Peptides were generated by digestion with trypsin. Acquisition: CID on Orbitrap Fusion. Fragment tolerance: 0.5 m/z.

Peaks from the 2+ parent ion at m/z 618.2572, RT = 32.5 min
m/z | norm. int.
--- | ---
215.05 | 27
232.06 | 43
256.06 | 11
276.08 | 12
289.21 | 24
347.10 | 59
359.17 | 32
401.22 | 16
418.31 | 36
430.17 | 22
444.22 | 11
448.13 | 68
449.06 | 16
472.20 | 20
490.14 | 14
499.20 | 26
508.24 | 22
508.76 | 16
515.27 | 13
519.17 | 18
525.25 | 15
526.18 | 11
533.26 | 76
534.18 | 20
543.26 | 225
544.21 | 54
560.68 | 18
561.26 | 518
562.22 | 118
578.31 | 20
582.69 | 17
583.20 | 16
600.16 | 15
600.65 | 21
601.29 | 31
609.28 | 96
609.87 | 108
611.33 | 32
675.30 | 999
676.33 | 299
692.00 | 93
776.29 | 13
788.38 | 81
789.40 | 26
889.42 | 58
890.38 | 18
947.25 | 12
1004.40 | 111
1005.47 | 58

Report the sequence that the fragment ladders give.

The precursor at m/z 618.2572, charge 2+, has a neutral mass of 1234.500 Da.

y fragments, read from the C-terminus, starting with one water and one proton (19.018):
y2 289.21: +270.19 = a gap that fits N + R (order open)
y3 418.31: +129.10 = E
y4 578.31: +160.00 = C(+57.02)
y5 675.30: +96.99 = P
y6 788.38: +113.08 = L/I
y7 889.42: +101.04 = T
y8 1004.40: +114.98 = D
MH+ - last y ion: 231.11 = a gap that fits A + C(+57.02) (order open)

b-ion series, N-terminus onward, starting at 1.007 (a proton):
b2 232.06: +231.05 = a gap that fits A + C(+57.02) (order open)
b3 347.10: +115.04 = D
b4 448.13: +101.03 = T
b5 561.26: +113.13 = L/I

Reading, N- to C-terminus: <gap 231.05>DTLPC(+57.02)E<gap 270.19> (unresolved stretches are given as masses). I and L are not distinguished.

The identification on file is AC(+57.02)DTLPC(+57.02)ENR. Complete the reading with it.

AC(+57.02) accounts for the 231.05 gap (calc. 231.068).
NR accounts for the 270.19 gap (calc. 270.144).
Total: 1234.507 Da calculated, 1234.500 Da from the precursor.

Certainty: high, 99%
Fragment annotation: 215.05 is b2-NH3 | 232.06 is b2 | 289.21 is y2 | 347.10 is b3 | 418.31 is y3 | 430.17 is b4-H2O | 448.13 is b4 | 449.06 is b4 isotope | 533.26 is a5 | 543.26 is b5-H2O | 544.21 is b5-H2O isotope | 561.26 is b5 | 562.22 is b5 isotope | 578.31 is y4 | 609.28 is parent-H2O^2 | 675.30 is y5 | 676.33 is y5 isotope | 788.38 is y6 | 789.40 is y6 isotope | 889.42 is y7 | 890.38 is y7 isotope | 1004.40 is y8 | 1005.47 is y8 isotope